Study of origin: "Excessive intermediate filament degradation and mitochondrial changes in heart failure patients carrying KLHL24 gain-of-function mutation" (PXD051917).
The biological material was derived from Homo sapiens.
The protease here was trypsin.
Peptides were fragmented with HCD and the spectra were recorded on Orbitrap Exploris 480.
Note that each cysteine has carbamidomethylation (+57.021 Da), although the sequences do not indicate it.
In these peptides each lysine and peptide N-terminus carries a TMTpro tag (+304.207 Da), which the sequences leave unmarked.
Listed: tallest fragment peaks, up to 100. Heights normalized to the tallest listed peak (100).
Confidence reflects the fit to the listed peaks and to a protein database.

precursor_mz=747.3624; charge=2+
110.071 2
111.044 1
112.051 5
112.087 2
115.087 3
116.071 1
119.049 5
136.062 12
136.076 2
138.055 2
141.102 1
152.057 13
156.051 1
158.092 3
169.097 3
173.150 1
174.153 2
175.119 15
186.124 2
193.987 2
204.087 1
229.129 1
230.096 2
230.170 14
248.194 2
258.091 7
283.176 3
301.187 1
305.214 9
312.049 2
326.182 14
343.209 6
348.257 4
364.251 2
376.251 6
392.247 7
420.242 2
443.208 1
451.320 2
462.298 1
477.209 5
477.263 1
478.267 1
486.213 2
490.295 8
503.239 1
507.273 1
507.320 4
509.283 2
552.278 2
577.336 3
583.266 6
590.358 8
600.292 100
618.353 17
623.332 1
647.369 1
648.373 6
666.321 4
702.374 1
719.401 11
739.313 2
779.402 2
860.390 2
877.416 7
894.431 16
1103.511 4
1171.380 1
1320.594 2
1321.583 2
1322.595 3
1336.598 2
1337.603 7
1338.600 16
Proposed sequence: SCNLDPCPAR (prob. 99%)
Modifications: only the fixed ones; Elemental formula: C54[13C]7H101N17[15N]2O20S2; Theoretical neutral mass: 1492.7087 Da; Precursor mass error: +1.0 ppm; Explained intensity: 49%; Cleavages seen: 8 of 9
Ions assigned: y5 (600.292), b5 (894.431), y1 (175.119), y3-NH3 (326.182), whole tag (305.214), b1 (392.247), internal PC (258.091), y3 (343.209), y5-NH3 (583.266), b3 (666.321), internal PA (169.097), y1-NH3 (158.092), b4 (779.402), y4-NH3 (486.213), internal PC-CO (230.096), imm R-NH3 (112.087), a1 (364.251), b2 (552.278), internal PA-CO (141.102), y4 (503.239), y2-NH3 (229.129)